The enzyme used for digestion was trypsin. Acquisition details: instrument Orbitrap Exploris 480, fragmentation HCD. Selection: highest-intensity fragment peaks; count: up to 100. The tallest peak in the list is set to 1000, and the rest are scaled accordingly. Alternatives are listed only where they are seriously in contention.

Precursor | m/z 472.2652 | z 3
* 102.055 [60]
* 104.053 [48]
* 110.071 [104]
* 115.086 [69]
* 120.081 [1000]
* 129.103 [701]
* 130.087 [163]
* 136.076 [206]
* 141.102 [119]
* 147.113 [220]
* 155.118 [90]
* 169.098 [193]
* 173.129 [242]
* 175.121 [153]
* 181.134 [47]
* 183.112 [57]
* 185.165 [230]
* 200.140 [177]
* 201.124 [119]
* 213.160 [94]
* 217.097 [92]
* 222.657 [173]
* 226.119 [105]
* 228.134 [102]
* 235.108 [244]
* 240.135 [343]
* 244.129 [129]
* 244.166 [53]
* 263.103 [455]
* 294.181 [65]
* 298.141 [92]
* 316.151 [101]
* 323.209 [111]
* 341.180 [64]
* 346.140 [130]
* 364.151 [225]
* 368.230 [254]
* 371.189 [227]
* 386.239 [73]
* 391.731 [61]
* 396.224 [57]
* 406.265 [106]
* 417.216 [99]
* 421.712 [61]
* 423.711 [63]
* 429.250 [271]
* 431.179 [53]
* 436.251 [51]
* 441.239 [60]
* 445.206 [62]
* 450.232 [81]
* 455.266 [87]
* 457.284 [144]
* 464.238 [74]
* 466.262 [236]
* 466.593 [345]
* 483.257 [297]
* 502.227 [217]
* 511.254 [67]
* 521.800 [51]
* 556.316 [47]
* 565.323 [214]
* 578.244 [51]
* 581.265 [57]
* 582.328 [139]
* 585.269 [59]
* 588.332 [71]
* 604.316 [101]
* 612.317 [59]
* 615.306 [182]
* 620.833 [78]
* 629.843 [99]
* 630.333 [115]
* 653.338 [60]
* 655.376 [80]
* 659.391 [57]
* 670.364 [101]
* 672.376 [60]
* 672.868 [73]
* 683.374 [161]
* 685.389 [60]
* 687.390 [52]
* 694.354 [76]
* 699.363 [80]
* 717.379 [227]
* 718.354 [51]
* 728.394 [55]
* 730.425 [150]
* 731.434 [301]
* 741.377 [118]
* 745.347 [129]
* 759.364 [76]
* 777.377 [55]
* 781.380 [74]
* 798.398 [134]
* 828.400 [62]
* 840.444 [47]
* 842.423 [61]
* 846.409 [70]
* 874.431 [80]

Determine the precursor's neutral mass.
Take the m/z, subtract 1.00728, multiply what remains by 3, and you get 1413.774 Da.

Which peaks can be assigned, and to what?
- y1 +R, 175.121
- y3++ +LR, 222.657
- y5 +NE, 687.390
- y7++ +IL, 457.284
- y8++ +E, 521.800
- y9++ +S, 565.323
- y10+++ +R, 429.250
- b4, 502.227
- b5 +I, 615.306
- b6 +L, 728.394
- b7 +N, 842.423
- b10++ +ELR, 620.833
- y4-NH3, 556.316
- y5-NH3, 670.364
- y6-H2O++, 391.731
- b10-NH3++, 612.317
- a1, 102.055
- precursor-H2O+++, 466.262
- precursor-NH3+++, 466.593

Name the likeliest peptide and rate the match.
{"ERSEILNELRR": "almost certain"}